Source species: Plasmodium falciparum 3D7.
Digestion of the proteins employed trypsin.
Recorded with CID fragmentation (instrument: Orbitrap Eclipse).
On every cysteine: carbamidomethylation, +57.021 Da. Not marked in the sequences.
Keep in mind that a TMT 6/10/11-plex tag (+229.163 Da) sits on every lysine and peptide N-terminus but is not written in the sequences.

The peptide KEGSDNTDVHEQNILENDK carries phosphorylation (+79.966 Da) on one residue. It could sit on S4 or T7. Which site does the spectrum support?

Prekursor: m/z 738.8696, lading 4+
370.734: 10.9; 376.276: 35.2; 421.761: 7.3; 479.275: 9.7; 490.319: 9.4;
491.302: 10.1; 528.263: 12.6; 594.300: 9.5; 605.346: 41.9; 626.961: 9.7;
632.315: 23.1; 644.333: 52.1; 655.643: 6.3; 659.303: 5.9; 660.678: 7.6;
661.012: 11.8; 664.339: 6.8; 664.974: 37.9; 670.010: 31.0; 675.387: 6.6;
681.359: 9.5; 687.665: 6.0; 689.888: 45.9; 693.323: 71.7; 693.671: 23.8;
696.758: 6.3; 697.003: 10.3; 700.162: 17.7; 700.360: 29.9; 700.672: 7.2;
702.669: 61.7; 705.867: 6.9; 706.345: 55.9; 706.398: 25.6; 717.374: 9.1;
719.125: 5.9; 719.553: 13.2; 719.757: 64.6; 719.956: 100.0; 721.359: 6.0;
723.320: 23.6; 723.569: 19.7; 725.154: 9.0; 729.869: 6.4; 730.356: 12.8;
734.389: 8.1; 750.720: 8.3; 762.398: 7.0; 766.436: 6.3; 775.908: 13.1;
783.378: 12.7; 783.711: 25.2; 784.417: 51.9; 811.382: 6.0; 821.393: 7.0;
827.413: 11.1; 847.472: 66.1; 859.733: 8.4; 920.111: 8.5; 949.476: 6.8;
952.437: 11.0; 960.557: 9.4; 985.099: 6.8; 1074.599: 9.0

The observation of b5^2+ at 528.263 and y14^2+ at 949.476 is consistent with S4 and inconsistent with T7. The peptide is KEGS(+79.97)DNTDVHEQNILENDK; the site is S4.

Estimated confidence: 99%
Interpreted peaks: 693.323: b8^2+, 847.472: y5, 702.669: b14^3+, 644.333: b8-98^2+, 784.417: y11^2+, 605.346: y3, 664.974: b13^3+, 376.276: y1, 783.711: b16^3+ M+1, 775.908: y11-17^2+, 783.378: b16^3+, 528.263: b5^2+, 491.302: y2, 479.275: b5-98^2+, 626.961: b12^3+, 960.557: y6, 1074.599: y7, 859.733: b18^3+, 734.389: y4, 421.761: b4-98^2+, 762.398: b10-98^2+, 821.393: b17^3+, 949.476: y14^2+, 811.382: b10^2+